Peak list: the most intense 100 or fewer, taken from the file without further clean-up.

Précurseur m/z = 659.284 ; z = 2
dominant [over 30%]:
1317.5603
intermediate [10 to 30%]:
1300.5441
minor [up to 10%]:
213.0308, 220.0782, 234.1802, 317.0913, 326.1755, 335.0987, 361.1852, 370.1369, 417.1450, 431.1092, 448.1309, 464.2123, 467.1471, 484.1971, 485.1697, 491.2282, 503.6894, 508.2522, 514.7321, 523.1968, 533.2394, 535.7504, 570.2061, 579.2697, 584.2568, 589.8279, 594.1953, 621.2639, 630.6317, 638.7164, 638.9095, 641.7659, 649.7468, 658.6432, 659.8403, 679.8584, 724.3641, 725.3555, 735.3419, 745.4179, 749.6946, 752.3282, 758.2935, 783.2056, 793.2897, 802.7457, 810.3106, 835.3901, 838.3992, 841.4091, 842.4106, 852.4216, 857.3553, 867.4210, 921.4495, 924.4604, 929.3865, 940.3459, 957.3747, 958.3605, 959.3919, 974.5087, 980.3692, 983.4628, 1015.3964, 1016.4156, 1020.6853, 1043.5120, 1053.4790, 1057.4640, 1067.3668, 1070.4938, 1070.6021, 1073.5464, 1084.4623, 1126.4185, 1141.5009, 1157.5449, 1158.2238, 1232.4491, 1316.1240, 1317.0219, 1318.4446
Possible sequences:
- C[+57.0215]SSM[+15.9949]QK[+72.0211]FGER (confidence 0.40)
Peaks accounted for: 220.08 [a2], 317.09 [b3-H2O], 335.10 [b3], 361.19 [y3], 491.23 [y4-NH3], 508.25 [y4], 535.75 [y8++], 579.27 [y9++], 793.29 [b6-NH3], 810.31 [b6], 929.39 [a7], 940.35 [b7-NH3], 957.37 [b7], 983.46 [y7], 1053.48 [y8-NH3], 1070.49 [y8], 1126.42 [b9-NH3], 1317.56 [precursor]

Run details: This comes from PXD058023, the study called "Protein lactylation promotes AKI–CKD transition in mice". Species sampled: Mus musculus. Proteins were proteolysed with trypsin. The peptides were measured on timsTOF Pro. Charge deconvolution was applied to those fragments whose charge was readable.